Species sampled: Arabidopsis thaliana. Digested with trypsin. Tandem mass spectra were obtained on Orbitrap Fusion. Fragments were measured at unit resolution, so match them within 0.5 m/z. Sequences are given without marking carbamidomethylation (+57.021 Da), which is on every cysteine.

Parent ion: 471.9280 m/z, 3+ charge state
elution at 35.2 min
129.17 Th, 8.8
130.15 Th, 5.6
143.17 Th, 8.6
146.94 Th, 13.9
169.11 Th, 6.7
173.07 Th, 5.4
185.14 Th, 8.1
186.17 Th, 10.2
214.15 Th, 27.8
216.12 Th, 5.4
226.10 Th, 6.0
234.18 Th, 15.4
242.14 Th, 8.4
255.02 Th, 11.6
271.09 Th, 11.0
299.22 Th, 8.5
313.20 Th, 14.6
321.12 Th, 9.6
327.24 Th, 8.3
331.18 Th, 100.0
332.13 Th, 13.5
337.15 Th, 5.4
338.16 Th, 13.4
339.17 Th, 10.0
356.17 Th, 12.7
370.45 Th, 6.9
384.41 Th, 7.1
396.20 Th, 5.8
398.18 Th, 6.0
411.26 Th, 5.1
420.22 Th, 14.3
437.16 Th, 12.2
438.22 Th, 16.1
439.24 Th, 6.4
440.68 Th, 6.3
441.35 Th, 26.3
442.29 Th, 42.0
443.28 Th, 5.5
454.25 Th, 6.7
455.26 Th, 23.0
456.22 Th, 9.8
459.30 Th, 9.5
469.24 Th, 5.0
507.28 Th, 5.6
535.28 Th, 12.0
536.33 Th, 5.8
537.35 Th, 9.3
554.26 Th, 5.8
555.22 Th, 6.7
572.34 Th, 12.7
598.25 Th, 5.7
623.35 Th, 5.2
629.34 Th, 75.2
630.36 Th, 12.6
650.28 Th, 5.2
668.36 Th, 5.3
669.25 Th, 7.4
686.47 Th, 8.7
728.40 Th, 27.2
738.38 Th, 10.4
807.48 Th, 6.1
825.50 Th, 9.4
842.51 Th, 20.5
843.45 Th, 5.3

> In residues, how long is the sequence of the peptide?
14 residues in total.

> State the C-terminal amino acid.
K (lysine).

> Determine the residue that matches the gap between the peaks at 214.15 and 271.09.
The gap is 56.94, which matches glycine (G), residue mass 57.02.

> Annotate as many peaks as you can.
{"y(2)": 234.18, "y(3)": 331.18, "y(4)": 459.30, "y(6)": 629.34, "y(7)": 728.40, "b(2)": 214.15, "b(3)": 271.09, "b(7)": 686.47, "y(2)-H2O": 216.12, "y(3)-H2O": 313.20, "y(4)-NH3": 442.29, "b(5)-H2O": 455.26, "b(7)-H2O": 668.36, "b(10)-H2O++": 469.24, "a(2)": 186.17, "y(5) or b(6)": 572.34, "y(8) or b(9)": 842.51, "y(4)-NH3 M+1": 443.28, "y(6) M+1": 630.36}

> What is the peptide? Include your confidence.
VNGTTVNVGIQPSK (99%)

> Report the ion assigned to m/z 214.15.
The ion b(2) accounts for m/z 214.15: the first 2 residues (VN), charge 1+.